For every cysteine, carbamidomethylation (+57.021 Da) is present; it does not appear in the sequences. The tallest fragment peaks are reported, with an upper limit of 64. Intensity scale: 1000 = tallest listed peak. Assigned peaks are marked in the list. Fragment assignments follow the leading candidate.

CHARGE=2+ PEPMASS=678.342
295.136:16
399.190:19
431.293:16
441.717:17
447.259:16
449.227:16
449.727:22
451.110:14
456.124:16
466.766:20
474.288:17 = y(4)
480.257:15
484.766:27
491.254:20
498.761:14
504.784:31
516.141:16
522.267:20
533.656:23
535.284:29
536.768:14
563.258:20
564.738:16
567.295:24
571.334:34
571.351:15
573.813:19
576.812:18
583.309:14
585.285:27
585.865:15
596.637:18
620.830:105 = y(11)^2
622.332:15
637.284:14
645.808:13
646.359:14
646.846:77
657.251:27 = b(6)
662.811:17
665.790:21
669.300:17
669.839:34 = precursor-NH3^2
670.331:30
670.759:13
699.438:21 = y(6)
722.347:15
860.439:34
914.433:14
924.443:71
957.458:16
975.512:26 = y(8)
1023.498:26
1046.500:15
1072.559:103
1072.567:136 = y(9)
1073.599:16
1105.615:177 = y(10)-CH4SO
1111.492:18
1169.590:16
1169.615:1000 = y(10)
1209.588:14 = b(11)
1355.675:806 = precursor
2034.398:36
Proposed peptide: DAPPM(+15.99)EKPEVVK
Conf.: 0.99
Other candidates: nothing close
Mods: oxidation on M5
Formula: C59H98N14O20S
Protein match: Small ribosomal subunit protein uS19 (RPS15, Q56K10)
Residues: 66-77
Species: Bos taurus
Observed mass: 1354.669 Da

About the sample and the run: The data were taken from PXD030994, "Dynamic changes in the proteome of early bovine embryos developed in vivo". organism=Bos taurus. Sample conditions: strain: Holstein (donor dams); material: pooled embryos; setting: developed in vivo; time: blastocyst. Peptides were produced with trypsin as the protease. The mass spectrometer used for acquisition was timsTOF Pro.